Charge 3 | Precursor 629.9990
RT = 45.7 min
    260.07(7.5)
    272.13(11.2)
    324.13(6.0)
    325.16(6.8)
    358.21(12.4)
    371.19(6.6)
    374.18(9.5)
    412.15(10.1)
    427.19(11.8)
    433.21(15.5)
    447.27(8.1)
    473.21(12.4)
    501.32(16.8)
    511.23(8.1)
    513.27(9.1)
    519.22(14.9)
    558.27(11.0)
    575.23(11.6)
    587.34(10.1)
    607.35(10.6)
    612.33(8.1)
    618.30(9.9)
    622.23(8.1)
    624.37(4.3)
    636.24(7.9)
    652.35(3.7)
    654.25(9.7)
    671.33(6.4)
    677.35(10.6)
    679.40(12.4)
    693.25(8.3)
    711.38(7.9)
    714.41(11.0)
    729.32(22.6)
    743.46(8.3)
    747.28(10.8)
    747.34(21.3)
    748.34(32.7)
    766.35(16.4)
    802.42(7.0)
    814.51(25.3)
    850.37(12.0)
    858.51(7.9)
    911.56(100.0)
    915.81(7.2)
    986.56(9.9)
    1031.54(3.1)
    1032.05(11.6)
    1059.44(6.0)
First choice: FGLDGGEAMVPALEQIIK
Assignment confidence: 90%
Molecular formula: C85H138N20O26S
Organism: Caulobacter vibrioides
Fragment matches: 371.19 (int. LEQ), 433.21 (b4), 729.32 (b8-18), 743.46 (y6), 747.34 (b8), 814.51 (y7), 911.56 (y8)

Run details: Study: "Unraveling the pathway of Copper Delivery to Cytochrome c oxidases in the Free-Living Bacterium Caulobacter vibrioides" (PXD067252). Sample from Caulobacter vibrioides NA1000. The sample: strain: NA1000; material: whole cells. Proteolysis was carried out with trypsin. Run on timsTOF Pro.